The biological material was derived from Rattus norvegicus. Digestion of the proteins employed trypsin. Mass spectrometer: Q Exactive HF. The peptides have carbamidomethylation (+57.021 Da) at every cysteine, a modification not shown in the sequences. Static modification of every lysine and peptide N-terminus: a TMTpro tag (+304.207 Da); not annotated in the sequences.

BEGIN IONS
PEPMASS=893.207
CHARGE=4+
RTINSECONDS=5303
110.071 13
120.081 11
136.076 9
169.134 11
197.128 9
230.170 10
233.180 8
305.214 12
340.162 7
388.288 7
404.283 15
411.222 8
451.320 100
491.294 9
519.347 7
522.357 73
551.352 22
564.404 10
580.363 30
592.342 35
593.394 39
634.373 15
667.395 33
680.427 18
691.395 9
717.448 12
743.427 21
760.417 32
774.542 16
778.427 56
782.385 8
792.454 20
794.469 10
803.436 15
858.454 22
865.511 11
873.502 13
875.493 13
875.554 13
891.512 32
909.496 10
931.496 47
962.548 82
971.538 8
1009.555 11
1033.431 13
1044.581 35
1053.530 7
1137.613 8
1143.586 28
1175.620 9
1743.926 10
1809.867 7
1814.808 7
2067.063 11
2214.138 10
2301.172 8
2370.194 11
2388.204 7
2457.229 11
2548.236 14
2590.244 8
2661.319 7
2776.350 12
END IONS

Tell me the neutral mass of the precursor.
With 1.00728 as the proton mass, (m/z − 1.00728) × 4 = 3568.799 Da.

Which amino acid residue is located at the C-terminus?
The residue is lysine (K).

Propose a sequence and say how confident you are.
1. TLDGSLAPVVDFSHPPEFSSCLDNSAAK, 99%

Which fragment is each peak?
110.071	imm. H
120.081	imm. F
169.134	PV-CO internal
197.128	PV internal
305.214	cleaved tag
411.222	PVVD internal
451.320	y1
519.347	b2
522.357	y2
593.394	y3
634.373	b3
680.427	y4
691.395	b4
760.417	b5-H2O
778.427	b5
794.469	y5
873.502	b6-H2O
891.512	b6
909.496	y6
962.548	b7
1743.926	b14
1809.867	y14-NH3
2067.063	b17
2214.138	b18
2301.172	b19
2370.194	b20-H2O
2388.204	b20
2548.236	b21
2590.244	y21-H2O
2661.319	b22
2776.350	b23
Apparently also in the isolation window: AIDIYEQVGTSAM[+15.9949]DSPLLK (3+, m/z 892.49): y2 564.404, b4 717.448, y4 774.542, b6 1009.555, b7 1137.613